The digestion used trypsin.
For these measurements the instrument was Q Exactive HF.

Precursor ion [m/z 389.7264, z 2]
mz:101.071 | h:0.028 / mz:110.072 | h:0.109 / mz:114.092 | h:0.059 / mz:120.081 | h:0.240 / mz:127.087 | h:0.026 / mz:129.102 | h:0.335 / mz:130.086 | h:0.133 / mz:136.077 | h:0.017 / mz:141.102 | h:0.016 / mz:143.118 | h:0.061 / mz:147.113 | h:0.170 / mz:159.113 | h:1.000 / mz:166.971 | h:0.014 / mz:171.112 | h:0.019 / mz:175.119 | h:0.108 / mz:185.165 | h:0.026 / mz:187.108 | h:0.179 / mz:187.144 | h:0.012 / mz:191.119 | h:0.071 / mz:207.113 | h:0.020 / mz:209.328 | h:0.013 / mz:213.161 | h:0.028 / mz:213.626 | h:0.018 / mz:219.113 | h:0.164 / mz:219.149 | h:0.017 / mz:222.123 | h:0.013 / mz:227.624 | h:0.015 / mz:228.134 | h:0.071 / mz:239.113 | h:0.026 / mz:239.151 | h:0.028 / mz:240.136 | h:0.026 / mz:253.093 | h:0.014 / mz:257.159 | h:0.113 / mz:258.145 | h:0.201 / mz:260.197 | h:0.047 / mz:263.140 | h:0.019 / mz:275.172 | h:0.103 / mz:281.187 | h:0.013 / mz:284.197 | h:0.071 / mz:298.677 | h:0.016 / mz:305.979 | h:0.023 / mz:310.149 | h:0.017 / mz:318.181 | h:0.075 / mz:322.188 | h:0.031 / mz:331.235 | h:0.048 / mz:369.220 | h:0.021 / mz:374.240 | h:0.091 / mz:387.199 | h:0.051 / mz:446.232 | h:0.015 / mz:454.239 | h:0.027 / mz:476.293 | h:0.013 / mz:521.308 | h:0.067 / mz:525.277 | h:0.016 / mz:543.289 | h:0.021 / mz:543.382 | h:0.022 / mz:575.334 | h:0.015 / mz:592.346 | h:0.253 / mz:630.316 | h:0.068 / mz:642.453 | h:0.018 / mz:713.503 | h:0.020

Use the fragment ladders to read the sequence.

The precursor m/z of 389.7264 at charge 2+ translates to a neutral mass of 777.438 Da.

y ladder, read from the C-terminal end, beginning with water plus a proton (19.018):
y1 147.113: +128.095 = K
y2 275.172: +128.059 = Q
y3 374.240: +99.068 = V
y4 521.308: +147.068 = F
y5 592.346: +71.038 = A
Step from the last y ion to MH+: 186.10 = a gap that fits S + V (order open)

b ladder from the N-terminus, baseline proton = 1.007:
b2 187.108: +186.101 = a gap that fits S + V (order open)
b3 258.145: +71.037 = A

Result: [186.101]AFVQK, incomplete where a mass is shown.

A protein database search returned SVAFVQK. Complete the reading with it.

186.101 = SV (calculated 186.100)
The peptide's calculated mass is 777.438 Da.

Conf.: very strong
Annotation: y1 147.113 | y2 275.172 | y3 374.240 | y4 521.308 | y5 592.346 | b2 187.108 | b3 258.145 | y1-18 129.102 | y1-17 130.086 | y2-18 257.159 | b3-18 240.136 | b4-18 387.199 | a2 159.113 | internal VA-28 143.118 | internal VA 171.112 | internal AF-28 191.119 | internal AF 219.113 | internal VQ 228.134 | internal VAF 318.181 | imm Q 101.071 | imm F 120.081
Likely also present: SKTHAVLVALK (3+, m/z 389.58): y2 260.197 | y3 331.235 | b4 454.239 | b5 525.277 | y6 642.453